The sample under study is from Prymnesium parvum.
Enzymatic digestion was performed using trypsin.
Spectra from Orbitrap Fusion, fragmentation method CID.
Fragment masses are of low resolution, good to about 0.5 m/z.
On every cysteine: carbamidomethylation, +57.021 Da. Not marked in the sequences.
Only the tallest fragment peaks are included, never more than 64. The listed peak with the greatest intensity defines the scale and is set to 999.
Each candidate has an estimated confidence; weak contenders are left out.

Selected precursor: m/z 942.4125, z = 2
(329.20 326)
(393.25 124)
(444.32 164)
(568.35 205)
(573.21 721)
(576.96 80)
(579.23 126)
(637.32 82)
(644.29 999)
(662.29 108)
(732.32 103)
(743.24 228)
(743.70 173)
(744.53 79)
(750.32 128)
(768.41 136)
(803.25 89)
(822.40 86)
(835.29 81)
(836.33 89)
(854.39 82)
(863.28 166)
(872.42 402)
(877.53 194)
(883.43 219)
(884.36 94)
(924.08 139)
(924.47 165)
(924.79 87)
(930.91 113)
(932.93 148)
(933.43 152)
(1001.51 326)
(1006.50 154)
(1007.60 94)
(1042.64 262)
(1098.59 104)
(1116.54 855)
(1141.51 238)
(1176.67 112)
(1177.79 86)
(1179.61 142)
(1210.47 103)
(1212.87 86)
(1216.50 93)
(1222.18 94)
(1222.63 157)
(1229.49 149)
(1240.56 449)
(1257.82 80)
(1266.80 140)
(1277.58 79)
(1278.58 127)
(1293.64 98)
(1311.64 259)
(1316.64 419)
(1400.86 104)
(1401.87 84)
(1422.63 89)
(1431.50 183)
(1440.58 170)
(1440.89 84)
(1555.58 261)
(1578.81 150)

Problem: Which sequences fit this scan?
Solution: SAFFDSLDEEVAEDGPR (very strong, 99%)

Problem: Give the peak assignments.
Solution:
644.29 → y6
1116.54 → y10
573.21 → y5
1240.56 → b11
1316.64 → y12
872.42 → y8
329.20 → y3
1001.51 → y9
1555.58 → b14
1311.64 → b12
1141.51 → b10
883.43 → b8
568.35 → b5
1440.58 → b13
444.32 → y4
1222.63 → b11-H2O
933.43 → parent-H2O^2
1578.81 → y14
1229.49 → y11
768.41 → b7
750.32 → b7-H2O
1293.64 → b12-H2O
884.36 → b8 iso1
1422.63 → b13-H2O
854.39 → y8-H2O or y15-H2O^2
637.32 → b6-H2O

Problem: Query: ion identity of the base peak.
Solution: That peak, m/z 644.29, is y6: the last 6 residues (AEDGPR), charge 1+.

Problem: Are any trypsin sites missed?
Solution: The peptide contains none.